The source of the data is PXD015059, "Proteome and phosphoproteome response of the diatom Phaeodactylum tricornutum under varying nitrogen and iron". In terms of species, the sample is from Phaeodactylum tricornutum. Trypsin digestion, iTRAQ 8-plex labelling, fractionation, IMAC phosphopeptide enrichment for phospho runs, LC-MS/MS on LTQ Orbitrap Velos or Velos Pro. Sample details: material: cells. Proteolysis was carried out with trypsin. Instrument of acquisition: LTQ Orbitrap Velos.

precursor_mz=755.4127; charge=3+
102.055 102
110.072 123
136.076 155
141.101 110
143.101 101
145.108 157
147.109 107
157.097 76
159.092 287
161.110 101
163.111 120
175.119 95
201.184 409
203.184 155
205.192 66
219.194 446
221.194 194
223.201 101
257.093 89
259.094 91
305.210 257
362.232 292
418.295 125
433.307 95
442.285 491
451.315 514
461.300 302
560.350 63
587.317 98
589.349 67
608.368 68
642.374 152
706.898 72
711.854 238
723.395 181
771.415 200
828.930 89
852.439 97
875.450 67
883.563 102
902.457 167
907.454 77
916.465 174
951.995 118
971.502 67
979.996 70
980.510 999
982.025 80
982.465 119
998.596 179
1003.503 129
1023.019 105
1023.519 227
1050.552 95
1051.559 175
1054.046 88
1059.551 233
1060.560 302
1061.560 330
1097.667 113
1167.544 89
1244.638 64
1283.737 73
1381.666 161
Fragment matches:
- 102.055: imm E
- 136.076: imm Y
- 159.092: imm W
- 305.210: whole tag
- 362.232: b1
- 433.307: a2
- 442.285: y4(2+)
- 451.315: y1
- 461.300: b2
- 608.368: b3
- 642.374: y7(2+)
- 706.898: y8(2+)
- 723.395: b4
- 771.415: y9(2+)
- 828.930: y10(2+)
- 852.439: b5
- 883.563: y4
- 902.457: y11(2+)
- 907.454: b12(2+)
- 951.995: y12(2+)
- 998.596: y5
- 1097.667: y6
- 1167.544: b7
- 1283.737: y7
- 1381.666: b9
Shortlist:
1) [+304.2054]-GVFDEEWVDYLRK[+304.2054]: 99%
Modifications: an iTRAQ 8-plex tag on the N-terminus and an iTRAQ 8-plex tag on K13
Error: +2.8 ppm
Share of listed intensity explained: 41%
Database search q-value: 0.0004
Organism: Phaeodactylum tricornutum
Precursor neutral mass: 2263.216 Da